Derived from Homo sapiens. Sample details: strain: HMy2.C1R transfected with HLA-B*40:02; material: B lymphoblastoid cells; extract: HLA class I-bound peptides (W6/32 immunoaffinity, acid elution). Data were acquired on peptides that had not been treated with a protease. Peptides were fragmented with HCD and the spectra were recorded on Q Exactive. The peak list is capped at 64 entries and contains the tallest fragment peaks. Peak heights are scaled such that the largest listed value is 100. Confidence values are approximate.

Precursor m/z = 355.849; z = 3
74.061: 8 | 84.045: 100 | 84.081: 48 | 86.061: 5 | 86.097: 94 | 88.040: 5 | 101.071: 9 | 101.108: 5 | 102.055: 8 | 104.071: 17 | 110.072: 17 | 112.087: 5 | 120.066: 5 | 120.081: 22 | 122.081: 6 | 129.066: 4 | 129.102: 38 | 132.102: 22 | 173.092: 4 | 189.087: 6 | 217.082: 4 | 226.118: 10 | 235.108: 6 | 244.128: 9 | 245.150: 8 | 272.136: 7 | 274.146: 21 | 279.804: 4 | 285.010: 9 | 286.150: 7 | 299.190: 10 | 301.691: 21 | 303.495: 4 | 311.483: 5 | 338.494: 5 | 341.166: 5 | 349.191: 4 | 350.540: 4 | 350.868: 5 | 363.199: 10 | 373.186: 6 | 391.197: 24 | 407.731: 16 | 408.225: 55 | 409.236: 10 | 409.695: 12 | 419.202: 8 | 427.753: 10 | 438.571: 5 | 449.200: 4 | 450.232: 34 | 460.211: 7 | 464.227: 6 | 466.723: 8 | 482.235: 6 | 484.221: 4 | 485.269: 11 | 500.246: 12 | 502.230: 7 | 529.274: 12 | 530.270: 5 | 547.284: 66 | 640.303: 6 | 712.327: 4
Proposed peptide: KDFQPSRST 0.99
Formula: C45H72N14O16
Intensity explained: 45%
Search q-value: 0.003
Source protein: Coatomer subunit beta' (COPB2, P35606)
Position in protein: 840-848
Protein's organism: Homo sapiens
Measured neutral mass: 1064.525 Da
Residues whose order the peaks leave open: K1-D2, R7-S8
Fragment ions: immonium T 74.061 | immonium Q-NH3 84.045 | immonium K-NH3 84.081 | immonium D 88.040 | immonium Q 101.071 | a1 101.108 | y1-H2O 102.055 | immonium R-NH3 112.087 | y1 120.066 | immonium F 120.081 | y2-H2O 189.087 | b2-H2O 226.118 | b2 244.128 | y5++ 274.146 | y3 363.199 | b3-H2O 373.186 | b3 391.197 | y4 450.232 | b4-NH3 502.230 | y5-H2O 529.274 | y5 547.284